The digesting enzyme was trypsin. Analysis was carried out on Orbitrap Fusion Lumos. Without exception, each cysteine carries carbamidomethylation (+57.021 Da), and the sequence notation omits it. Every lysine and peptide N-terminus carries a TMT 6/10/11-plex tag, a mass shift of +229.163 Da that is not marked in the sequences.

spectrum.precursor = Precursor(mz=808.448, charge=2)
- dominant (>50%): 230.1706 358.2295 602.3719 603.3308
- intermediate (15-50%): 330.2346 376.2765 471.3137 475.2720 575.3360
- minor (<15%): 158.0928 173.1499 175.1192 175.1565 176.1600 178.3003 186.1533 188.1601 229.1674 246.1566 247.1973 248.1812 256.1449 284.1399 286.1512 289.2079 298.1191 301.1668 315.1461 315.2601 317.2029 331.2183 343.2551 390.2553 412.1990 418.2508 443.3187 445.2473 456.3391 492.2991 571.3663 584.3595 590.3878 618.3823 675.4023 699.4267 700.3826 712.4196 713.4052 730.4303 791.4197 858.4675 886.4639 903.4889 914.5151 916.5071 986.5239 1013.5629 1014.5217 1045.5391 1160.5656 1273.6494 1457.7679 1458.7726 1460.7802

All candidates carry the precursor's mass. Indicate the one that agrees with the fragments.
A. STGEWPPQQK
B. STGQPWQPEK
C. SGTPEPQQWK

Answer: B

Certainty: 0.99
Peak labels: tag ion (230.1706), y3 (602.3719), b4 (603.3308), y1 (376.2765), a4 (575.3360), b3 (475.2720), y6 (1013.5629), a6 (858.4675), b1 (317.2029), y4-NH3 (713.4052), b6 (886.4639), internal QPW (412.1990), b2 (418.2508), b7 (1014.5217), y4 (730.4303), a1 (289.2079), a7 (986.5239), a2 (390.2553), y4-H2O (712.4196), b5 (700.3826), y3-H2O (584.3595), y5 (916.5071)